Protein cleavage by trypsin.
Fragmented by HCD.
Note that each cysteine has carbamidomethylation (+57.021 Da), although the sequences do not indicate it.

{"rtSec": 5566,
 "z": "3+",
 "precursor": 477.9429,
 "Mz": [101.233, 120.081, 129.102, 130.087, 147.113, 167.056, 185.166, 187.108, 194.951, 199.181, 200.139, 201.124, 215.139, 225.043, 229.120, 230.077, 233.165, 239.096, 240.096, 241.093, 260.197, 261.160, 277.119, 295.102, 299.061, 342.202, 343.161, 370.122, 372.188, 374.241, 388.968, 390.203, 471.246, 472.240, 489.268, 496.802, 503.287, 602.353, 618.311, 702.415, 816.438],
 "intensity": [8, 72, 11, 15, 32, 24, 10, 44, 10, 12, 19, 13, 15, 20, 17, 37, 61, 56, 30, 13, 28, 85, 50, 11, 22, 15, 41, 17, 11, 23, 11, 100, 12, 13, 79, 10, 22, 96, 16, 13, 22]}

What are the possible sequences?
IFELLDVLDNLK
Estimated confidence: very strong

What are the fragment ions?
120.081: immonium F, 129.102: y1-H2O, 130.087: y1-NH3, 147.113: y1, 201.124: int(LD-CO), 229.120: int(LD), 230.077: int(DN), 233.165: a2, 260.197: y2, 261.160: b2, 277.119: int(FE), 342.202: int(LLD), 343.161: int(LDN), 372.188: b3-H2O, 374.241: y3, 390.203: b3, 471.246: int(ELLD), 472.240: y4-NH3, 489.268: y4, 503.287: b4, 602.353: y5

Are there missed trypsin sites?
It has none.

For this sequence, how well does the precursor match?
Calculated m/z 477.9413 implies an error of +3.3 ppm.

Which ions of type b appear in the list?
b2, b3 and b4.

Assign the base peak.
That peak, m/z 390.203, is b3: the first 3 residues (IFE), charge 1+.